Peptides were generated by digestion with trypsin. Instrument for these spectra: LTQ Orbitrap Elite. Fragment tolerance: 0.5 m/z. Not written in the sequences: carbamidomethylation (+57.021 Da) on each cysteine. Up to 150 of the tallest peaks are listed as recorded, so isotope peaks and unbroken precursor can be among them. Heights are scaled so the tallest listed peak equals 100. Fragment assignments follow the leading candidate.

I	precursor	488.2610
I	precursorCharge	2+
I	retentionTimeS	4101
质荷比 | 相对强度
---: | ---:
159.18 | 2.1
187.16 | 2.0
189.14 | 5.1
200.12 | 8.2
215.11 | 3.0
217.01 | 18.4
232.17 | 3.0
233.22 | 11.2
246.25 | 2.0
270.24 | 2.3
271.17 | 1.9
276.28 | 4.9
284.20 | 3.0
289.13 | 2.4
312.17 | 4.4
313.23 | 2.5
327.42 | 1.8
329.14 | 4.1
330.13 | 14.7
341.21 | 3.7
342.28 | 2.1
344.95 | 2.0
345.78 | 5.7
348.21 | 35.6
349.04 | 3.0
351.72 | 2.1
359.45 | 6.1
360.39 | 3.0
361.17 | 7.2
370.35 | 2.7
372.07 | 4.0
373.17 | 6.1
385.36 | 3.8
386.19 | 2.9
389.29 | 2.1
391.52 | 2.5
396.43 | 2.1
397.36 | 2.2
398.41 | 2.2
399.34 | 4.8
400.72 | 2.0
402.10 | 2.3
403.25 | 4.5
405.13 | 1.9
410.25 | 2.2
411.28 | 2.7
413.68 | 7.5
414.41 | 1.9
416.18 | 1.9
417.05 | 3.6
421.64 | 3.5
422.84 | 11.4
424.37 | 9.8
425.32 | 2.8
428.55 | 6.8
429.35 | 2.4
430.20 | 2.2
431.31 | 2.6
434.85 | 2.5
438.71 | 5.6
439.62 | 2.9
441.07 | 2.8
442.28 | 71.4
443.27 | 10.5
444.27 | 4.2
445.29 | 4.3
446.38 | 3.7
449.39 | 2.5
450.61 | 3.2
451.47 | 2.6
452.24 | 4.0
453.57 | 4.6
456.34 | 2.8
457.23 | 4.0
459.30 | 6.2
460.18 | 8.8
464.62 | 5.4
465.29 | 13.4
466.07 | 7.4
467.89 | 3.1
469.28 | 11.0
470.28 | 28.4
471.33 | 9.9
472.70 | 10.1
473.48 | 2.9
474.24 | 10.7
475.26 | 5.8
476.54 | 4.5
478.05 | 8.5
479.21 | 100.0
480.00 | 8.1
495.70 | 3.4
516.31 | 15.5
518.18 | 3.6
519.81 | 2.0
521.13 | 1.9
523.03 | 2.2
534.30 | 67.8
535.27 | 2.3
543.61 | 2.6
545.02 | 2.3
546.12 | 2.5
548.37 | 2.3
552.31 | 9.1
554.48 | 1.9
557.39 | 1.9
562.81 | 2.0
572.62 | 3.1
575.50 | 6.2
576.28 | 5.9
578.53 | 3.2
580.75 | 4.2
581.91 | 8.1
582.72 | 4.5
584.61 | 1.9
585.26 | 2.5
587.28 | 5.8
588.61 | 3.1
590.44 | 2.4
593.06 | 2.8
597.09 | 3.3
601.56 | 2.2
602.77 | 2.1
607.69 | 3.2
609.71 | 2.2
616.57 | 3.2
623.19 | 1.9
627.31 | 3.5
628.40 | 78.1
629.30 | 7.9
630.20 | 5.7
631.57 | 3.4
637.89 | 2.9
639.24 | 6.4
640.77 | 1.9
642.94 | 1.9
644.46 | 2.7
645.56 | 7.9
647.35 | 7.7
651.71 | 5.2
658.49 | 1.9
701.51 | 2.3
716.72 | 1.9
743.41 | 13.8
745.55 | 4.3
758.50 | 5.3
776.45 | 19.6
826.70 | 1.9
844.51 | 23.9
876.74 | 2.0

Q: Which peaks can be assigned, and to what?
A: 233.22: y2, 348.21: y3, 534.30: y4, 647.35: y5, 776.45: y6, 200.12: b2, 329.14: b3, 442.28: b4, 628.40: b5, 743.41: b6, 844.51: b7, 422.84: b7^2, 330.13: y3-H2O, 516.31: y4-H2O, 312.17: b3-NH3, 424.37: b4-H2O, 479.21: parent-H2O^2, 159.18: imm(W), 443.27: b4 M+1, 535.27: y4 M+1

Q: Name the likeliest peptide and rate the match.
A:
1. AKELWDTL: 0.99